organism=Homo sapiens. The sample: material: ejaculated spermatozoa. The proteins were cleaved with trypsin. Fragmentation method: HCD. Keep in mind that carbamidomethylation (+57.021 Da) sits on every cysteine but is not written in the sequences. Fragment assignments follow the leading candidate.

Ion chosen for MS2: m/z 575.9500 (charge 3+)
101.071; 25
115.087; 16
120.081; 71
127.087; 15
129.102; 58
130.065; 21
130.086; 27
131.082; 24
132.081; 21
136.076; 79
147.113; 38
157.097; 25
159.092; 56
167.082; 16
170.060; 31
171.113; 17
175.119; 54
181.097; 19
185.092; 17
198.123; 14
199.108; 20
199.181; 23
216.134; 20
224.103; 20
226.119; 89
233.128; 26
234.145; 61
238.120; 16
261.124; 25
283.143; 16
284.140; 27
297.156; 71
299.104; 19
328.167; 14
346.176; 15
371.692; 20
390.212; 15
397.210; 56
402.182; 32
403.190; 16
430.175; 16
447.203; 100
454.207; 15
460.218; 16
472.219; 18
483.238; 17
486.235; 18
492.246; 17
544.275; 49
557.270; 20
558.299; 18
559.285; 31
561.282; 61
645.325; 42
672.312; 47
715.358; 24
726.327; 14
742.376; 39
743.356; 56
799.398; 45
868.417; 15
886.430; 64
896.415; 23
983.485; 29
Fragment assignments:
- 147.113: y1+
- 234.145: y2+
- 397.210: y3+
- 199.108: y3++
- 544.275: y4+
- 645.325: y5+
- 742.376: y6+
- 371.692: y6++
- 799.398: y7+
- 886.430: y8+
- 983.485: y9+
- 492.246: y9++
- 284.140: b2+
- 447.203: b3+
- 672.312: b5+
- 743.356: b6+
- 129.102: y1-H2O+
- 130.086: y1-NH3+
- 216.134: y2-H2O+
- 868.417: y8-H2O+
- 483.238: y9-H2O++
- 726.327: b6-NH3+
- 715.358: a6+
- 157.097: internal PS-CO
- 167.082: internal PS-H2O
- 185.092: internal PS
- 198.123: internal PQ-CO
- 226.119: internal PQ
- 233.128: internal PY-CO
- 261.124: internal PY
- 297.156: internal PQA
- 328.167: internal PTF-H2O
- 346.176: internal PTF
- 460.218: internal YPQA
- 486.235: internal PYPQ
- 557.270: internal PYPQA
- 101.071: Q immonium
- 120.081: F immonium
- 136.076: Y immonium
- 159.092: W immonium
Possible sequences:
  WPYPQAPSGPTFYSK: high, 99%
Molecular formula: C84H112N18O22
Theoretical neutral mass: 1724.8199 Da
Mass error: +4.8 ppm
Intensity explained: 73%
Backbone bonds with an ion: 12 of 14
From protein: Beta-galactosidase-1-like protein (GLB1L, Q6UWU2)
Position in protein: 529-543
Protein's organism: Homo sapiens
Observed mass: 1724.828 Da